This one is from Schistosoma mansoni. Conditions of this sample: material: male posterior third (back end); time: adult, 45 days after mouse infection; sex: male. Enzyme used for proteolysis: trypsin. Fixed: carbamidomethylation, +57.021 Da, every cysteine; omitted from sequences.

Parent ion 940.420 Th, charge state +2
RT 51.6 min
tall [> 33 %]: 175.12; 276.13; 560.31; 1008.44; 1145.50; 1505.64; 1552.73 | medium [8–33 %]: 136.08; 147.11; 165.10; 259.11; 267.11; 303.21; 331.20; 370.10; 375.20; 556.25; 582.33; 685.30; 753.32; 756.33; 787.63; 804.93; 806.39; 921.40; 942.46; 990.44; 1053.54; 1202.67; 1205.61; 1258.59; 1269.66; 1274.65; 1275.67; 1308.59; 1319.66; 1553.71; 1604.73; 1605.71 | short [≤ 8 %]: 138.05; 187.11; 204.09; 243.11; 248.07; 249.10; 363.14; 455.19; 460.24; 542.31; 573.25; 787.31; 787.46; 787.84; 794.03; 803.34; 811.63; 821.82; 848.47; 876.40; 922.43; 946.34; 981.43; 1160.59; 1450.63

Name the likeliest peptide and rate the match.
FQVSCIHSDMDQEKR, probability 0.99

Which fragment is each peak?
175.12 = y1; 187.11 = internal-VS; 248.07 = internal-SC; 259.11 = b2-NH3; 276.13 = b2; 303.21 = y2; 375.20 = b3; 542.31 = y4-H2O; 560.31 = y4; 573.25 = y9 2+; 753.32 = y12 2+; 806.39 = y6; 921.40 = y7; 990.44 = y8-H2O; 1008.44 = y8; 1145.50 = y9; 1258.59 = y10; 1505.64 = y12; 1604.73 = y13

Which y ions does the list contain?
y1, y2, y4, y6, y7, y8, y9, y10, y12 and y13.

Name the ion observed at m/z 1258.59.
m/z 1258.59 corresponds to y10, i.e. the last 10 residues (IHSDMDQEKR), charge 1+.